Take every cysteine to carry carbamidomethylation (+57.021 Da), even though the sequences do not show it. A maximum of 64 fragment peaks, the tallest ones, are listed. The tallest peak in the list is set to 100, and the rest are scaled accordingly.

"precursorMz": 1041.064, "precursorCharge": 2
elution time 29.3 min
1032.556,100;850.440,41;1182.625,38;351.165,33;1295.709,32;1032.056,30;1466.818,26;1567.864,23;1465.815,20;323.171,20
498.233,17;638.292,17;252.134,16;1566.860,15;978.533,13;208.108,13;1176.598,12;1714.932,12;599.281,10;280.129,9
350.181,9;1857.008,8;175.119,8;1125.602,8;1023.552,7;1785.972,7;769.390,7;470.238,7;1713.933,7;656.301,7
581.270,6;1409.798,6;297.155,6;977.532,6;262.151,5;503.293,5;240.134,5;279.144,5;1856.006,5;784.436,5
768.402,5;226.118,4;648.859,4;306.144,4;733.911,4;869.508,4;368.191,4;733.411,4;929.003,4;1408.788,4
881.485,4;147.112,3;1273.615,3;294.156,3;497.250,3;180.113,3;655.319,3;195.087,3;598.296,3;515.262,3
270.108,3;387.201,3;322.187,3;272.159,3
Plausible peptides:
  QPAAFTGIIGFKPSYGAISR, firm, 99%
Calculated monoisotopic mass: 2080.1106 Da; Intensity explained: 81%; Bonds covered: 14 of 19; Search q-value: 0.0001; Observed mass: 2080.113 Da
Fragment ions:
- y1, 175.12
- b2-H2O, 208.11
- b2, 226.12
- int(PAA), 240.13
- y2, 262.15
- int(TGI), 272.16
- b3-H2O, 279.14
- b3-NH3, 280.13
- b3, 297.16
- int(FTG), 306.14
- b4-H2O, 350.18
- b4-NH3, 351.17
- b4, 368.19
- int(PAAF), 387.20
- b5-H2O, 497.25
- b5-NH3, 498.23
- y5, 503.29
- b5, 515.26
- b6-H2O, 598.30
- b6-NH3, 599.28
- b7-H2O, 655.32
- b7-NH3, 656.30
- y14++, 733.41
- y14++ isotope, 733.91
- b8-H2O, 768.40
- b8-NH3, 769.39
- y8, 850.44
- b9-H2O, 881.49
- y9, 978.53
- precursor-H2O++, 1032.06
- precursor-NH3++, 1032.56
- y10, 1125.60
- y11, 1182.63
- y12, 1295.71
- y13, 1408.79
- y13 isotope, 1409.80
- y14, 1465.82
- y14 isotope, 1466.82
- y15, 1566.86
- y15 isotope, 1567.86
- y16, 1713.93
- y16 isotope, 1714.93
- y18, 1856.01
- y18 isotope, 1857.01

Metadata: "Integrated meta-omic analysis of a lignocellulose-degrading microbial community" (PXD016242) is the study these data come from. The sample: organism: SEM1b microbial consortium (Ruminiclostridium thermocellum, Coprothermobacter proteolyticus, Methanothermobacter thermautotrophicus and others); material: cells from culture; medium: spruce cellulose medium; time: 18 h. Protein digestion was performed with trypsin. Peptides were fragmented with HCD and the spectra were recorded on Q Exactive.